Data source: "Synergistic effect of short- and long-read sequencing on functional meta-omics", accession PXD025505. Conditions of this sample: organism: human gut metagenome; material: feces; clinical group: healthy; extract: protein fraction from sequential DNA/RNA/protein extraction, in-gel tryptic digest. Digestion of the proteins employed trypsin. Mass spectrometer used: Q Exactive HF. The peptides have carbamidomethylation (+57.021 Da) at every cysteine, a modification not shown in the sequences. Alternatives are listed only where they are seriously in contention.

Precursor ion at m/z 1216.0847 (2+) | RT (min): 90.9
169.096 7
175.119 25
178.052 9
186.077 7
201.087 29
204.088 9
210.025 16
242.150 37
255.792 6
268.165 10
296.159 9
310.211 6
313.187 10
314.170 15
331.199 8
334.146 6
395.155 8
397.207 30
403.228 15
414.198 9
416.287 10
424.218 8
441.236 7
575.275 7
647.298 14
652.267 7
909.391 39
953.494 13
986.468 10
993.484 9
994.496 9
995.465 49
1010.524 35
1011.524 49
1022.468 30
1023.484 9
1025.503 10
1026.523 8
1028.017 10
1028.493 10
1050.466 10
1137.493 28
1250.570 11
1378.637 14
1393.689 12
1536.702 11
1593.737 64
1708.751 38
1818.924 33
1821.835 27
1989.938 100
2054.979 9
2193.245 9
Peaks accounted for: 175.119 is y1, 403.228 is y3, 647.298 is y5, 909.391 is y7, 1022.468 is y8, 1137.493 is y9, 1250.570 is y10, 1378.637 is y11, 1536.702 is y13, 1593.737 is y14, 1708.751 is y15, 1821.835 is y16, 1989.938 is y18, 995.465 is y18 2+, 201.087 is b2, 314.170 is b3, 986.468 is y18-H2O 2+, 296.159 is b3-H2O, 424.218 is b4-H2O, 169.096 is int PA, 242.150 is int LQ, 313.187 is int ALQ, 397.207 is int PALD
Putative peptide: EALQPALDGGTQIDIFDEDIDR (very strong)
Modified residues: none | Calculated mass: 2430.1551 Da | Error: -0.1 ppm | Explained intensity: 63% | Backbone bonds with an ion: 15 of 21 | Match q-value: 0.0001 | Measured neutral mass: 2430.155 Da | Residues the ladder does not order: E1-A2, P5-A6, G10-T11, F16-D17, E18-D19, I20-D21